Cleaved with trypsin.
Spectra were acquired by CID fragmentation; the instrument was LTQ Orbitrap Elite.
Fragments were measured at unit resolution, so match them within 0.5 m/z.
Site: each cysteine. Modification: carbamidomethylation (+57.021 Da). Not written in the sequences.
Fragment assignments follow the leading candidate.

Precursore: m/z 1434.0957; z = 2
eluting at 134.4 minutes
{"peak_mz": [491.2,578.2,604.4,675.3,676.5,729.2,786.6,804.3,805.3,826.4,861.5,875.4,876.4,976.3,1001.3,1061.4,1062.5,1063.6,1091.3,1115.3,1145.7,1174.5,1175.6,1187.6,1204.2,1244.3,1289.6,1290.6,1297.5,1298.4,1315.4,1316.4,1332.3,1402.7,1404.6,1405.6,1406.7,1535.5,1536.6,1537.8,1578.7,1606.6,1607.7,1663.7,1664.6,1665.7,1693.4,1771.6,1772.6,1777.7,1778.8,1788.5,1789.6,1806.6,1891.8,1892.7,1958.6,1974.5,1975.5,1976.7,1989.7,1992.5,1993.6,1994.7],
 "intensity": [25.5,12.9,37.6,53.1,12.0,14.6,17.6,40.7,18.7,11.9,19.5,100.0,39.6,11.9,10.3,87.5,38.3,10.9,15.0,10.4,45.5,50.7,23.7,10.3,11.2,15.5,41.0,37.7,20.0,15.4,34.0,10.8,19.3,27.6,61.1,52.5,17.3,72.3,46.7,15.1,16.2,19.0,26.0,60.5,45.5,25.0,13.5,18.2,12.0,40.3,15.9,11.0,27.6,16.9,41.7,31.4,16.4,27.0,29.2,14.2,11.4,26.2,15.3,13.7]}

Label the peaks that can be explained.
y4 at 491.2; b5 at 578.2; y5 at 604.4; y6 at 675.3; b7-NH3 at 729.2; y7 at 804.3; y7 M+1 at 805.3; y8 at 875.4; y8 M+1 at 876.4; b9 at 976.3; y9 at 1061.4; y9 M+1 at 1062.5; y21++ at 1145.7; y10 at 1174.5; y10 M+1 at 1175.6; b11 at 1204.2; b12-NH3 at 1244.3; y11 at 1289.6; y11 M+1 at 1290.6; b13-NH3 at 1315.4; b13-NH3 M+1 at 1316.4; b13 at 1332.3; y12 at 1404.6; y12 M+1 at 1405.6; y13 at 1535.5; y13 M+1 at 1536.6; y14 at 1606.6; y15 at 1663.7; y15 M+1 at 1664.6; b16 at 1693.4; y16 at 1777.7; y16 M+1 at 1778.8; b17-H2O at 1788.5; b17-NH3 at 1789.6; b17 at 1806.6; y17 at 1891.8; y17 M+1 at 1892.7; y18-NH3 at 1989.7

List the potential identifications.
{"SDM(ox)NNPADDNNGAMDDLWAEALSEQK": "very high, 99%"}

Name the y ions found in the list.
y4, y5, y6, y7, y8, y9, y10, y11, y12, y13, y14, y15, y16, y17 and y21.

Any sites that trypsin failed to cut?
Count: 0.

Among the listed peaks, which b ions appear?
b5, b9, b11, b13, b16 and b17.